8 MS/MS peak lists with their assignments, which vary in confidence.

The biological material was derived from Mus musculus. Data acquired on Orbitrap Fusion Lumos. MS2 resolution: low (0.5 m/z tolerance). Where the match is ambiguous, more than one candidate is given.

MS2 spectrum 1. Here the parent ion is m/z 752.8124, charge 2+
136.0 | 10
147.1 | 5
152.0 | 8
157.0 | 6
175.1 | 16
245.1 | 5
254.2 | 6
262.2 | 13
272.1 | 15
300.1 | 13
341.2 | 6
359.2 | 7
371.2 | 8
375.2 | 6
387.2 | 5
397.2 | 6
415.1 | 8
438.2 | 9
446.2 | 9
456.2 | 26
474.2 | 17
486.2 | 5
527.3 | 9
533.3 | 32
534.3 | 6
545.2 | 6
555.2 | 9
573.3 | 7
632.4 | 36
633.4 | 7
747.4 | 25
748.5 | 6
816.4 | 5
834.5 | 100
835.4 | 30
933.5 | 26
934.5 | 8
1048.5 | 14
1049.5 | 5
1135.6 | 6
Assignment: SS[Phospho]DSDVSDVSAISR
Match confidence: about even
Not ruled out: S[Phospho]SDSDVSDVSAISR (less likely)
Same sequence; the site is what is uncertain.
Assigned peaks (best match):
b2-H3PO4 157.0
y1 175.1
y2-NH3 245.1
y2 262.2
b3-H3PO4 272.1
b4-H3PO4 359.2
y3 375.2
y4 446.2
b5-H3PO4 474.2
y5 533.3
y5 M+1 534.3
b6-H3PO4 573.3
y6 632.4
y6 M+1 633.4
y7 747.4
y7 M+1 748.5
y8-H2O 816.4
y8 834.5
y8 M+1 835.4
y9 933.5
y9 M+1 934.5
y10 1048.5
y10 M+1 1049.5
y11 1135.6

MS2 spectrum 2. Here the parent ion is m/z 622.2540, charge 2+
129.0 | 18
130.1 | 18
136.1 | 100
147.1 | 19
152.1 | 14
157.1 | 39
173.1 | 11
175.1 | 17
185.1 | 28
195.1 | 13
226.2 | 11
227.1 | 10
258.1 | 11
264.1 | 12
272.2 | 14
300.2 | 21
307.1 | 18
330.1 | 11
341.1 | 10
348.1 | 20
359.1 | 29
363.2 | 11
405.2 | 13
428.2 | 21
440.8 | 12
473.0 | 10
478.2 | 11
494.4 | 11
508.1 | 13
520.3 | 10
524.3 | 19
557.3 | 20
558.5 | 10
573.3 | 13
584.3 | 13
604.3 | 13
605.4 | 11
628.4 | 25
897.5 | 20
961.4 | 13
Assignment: LADAM[Oxidation]AES[Phospho]PSR
Match confidence: highly likely
Not ruled out: LADAM[Oxidation]AESPS[Phospho]R (less likely)
Same sequence; the site is what is uncertain.
Modifications: oxidation on M5 and phosphorylation on S8
Residues the ladder does not order: L1-A2, A4-S8, P9-S10
Assigned peaks (best match):
a2 157.1
y1 175.1
b2 185.1
a3 272.2
b3 300.2
y3 359.1
y4-H3PO4 428.2
y8++ 473.0
y5-H3PO4 557.3
parent-H3PO4++ 573.3
y6-H3PO4 628.4
y9-H3PO4 961.4

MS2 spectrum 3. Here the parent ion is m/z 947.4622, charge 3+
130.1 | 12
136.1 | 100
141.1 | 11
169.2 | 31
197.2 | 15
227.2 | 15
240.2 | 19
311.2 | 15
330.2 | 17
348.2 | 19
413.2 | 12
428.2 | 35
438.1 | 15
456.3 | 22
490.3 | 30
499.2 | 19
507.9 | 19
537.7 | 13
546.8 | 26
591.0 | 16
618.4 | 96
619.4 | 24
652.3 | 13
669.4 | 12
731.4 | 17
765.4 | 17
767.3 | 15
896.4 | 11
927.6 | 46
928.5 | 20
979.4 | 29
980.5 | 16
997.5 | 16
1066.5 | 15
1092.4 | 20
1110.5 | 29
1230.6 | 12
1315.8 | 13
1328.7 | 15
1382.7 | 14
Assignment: no reliable match

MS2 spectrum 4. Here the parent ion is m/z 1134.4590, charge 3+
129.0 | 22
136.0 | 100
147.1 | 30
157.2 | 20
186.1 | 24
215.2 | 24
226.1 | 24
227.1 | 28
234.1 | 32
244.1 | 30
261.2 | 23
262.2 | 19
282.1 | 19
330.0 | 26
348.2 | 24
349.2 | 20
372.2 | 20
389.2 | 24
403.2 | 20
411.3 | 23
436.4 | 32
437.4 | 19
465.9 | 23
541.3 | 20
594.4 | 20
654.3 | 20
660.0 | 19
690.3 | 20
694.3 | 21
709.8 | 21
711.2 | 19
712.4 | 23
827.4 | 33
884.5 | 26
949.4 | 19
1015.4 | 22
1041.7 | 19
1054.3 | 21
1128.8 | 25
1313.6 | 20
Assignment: no reliable match

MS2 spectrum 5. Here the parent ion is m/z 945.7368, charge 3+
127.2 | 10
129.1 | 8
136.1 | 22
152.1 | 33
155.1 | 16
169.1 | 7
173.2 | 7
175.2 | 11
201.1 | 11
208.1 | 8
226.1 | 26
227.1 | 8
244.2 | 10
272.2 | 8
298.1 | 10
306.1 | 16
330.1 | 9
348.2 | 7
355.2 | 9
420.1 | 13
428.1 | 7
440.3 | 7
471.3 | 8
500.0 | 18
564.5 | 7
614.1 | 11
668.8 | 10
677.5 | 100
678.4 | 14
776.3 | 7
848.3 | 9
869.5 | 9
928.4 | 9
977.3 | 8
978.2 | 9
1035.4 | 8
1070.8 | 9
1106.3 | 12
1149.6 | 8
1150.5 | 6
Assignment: GPAETAAADSEADT[Phospho]DPEEERIEAGPAR
Match confidence: more likely than not
Not ruled out: GPAETAAADS[Phospho]EADTDPEEERIEAGPAR (less likely)
Same sequence; the site is what is uncertain.
Assigned peaks (best match):
a2 127.2
b2 155.1
y1 175.2
b3-H2O 208.1
b3 226.1
b4 355.2
y5 471.3
y9++ 500.0
y10++ 564.5
y12++ 677.5
y14-H3PO4++ 776.3
y8 869.5
y19-H3PO4++ 1035.4
y20-H3PO4++ 1070.8
y21-H3PO4++ 1106.3

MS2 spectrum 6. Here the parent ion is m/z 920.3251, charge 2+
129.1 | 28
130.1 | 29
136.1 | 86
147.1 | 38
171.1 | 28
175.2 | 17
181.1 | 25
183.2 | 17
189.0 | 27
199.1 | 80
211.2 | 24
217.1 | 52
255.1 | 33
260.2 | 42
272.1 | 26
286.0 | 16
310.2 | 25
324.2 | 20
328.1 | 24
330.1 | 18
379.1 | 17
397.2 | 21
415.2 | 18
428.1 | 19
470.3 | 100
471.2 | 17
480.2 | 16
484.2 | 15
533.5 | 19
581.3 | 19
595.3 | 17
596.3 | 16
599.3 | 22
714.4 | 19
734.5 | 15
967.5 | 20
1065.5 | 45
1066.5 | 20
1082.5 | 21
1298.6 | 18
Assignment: ESESEDS[Phospho]S[Phospho]DDEPLIK
Match confidence: about even
Not ruled out: ESES[Phospho]EDSS[Phospho]DDEPLIK (less likely); ESES[Phospho]EDS[Phospho]SDDEPLIK (less likely)
Same sequence; the site is what is uncertain.
Assigned peaks (best match):
y1-H2O 129.1
y1-NH3 130.1
y1 147.1
a2 189.0
b2-H2O 199.1
b2 217.1
y2 260.2
b3-H2O 328.1
b4-H2O or y7++ 415.2
y4 470.3
y4 M+1 471.2
y9-H3PO4++ 533.5
y5-H2O 581.3
y5 599.3
y6 714.4
y9-H3PO4 1065.5
y9-H3PO4 M+1 1066.5

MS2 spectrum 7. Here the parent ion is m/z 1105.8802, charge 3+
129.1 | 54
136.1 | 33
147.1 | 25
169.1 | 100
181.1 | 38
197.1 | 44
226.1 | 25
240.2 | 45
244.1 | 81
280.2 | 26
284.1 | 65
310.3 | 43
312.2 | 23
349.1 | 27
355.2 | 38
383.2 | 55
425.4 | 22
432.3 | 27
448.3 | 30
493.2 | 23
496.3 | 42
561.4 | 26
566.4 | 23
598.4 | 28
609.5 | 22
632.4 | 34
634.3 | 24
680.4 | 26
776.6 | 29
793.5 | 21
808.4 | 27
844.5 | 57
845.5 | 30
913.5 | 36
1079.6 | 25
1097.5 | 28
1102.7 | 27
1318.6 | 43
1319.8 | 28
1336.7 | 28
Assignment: no peptide assigned

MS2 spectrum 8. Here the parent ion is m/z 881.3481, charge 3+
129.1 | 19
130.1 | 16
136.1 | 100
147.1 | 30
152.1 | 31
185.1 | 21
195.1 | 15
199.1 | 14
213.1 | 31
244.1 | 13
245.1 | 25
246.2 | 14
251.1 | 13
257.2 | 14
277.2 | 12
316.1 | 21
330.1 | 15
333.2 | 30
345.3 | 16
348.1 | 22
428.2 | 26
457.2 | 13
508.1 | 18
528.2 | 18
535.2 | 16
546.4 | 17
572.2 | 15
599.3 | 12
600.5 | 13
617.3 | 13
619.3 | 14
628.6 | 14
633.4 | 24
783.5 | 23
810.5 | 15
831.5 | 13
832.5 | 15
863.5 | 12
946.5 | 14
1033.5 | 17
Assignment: unidentified